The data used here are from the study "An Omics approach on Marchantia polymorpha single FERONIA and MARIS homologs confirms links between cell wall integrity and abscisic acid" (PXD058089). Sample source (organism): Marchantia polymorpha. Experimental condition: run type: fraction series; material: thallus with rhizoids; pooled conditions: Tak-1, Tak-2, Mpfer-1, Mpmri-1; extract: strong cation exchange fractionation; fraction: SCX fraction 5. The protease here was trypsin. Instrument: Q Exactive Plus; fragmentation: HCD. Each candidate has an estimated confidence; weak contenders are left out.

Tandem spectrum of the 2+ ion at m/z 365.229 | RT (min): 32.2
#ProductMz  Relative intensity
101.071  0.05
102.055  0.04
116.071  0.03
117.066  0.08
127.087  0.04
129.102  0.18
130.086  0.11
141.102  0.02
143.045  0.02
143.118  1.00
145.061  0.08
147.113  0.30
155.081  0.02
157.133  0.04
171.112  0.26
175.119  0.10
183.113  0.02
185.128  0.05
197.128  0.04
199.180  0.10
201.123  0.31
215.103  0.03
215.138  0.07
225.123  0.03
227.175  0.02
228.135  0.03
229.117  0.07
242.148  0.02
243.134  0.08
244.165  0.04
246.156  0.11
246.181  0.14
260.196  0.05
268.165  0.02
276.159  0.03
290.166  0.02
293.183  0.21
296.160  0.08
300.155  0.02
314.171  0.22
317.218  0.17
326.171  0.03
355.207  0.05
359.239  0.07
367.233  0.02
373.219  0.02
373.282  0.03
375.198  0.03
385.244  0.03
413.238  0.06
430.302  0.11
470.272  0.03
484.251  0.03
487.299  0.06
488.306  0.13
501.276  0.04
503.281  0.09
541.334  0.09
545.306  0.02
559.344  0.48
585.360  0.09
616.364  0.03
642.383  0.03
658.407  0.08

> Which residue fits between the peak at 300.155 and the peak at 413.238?
Measured gap 113.083 versus residue mass 113.084: a match to leucine or isoleucine (L/I).

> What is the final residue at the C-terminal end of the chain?
Lysine (K)

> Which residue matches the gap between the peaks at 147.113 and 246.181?
Delta = 99.068; match: valine (V) (residue mass 99.068).

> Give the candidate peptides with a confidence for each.
#1 AVELAVK - firm

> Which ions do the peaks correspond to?
147.11 (y1) | 246.18 (y2) | 317.22 (y3) | 430.30 (y4) | 559.34 (y5) | 658.41 (y6) | 171.11 (b2) | 300.16 (b3) | 413.24 (b4) | 129.10 (y1-H2O) | 130.09 (y1-NH3) | 541.33 (y5-H2O) | 143.12 (a2) | 385.24 (a4) | 157.13 (internal LA-CO) | 185.13 (internal LA) | 201.12 (internal VE-CO) | 215.14 (internal EL-CO) | 225.12 (internal EL-H2O) | 229.12 (internal VE) | 243.13 (internal EL) | 296.16 (internal ELA-H2O) | 314.17 (internal ELA) | 102.06 (Imm-E)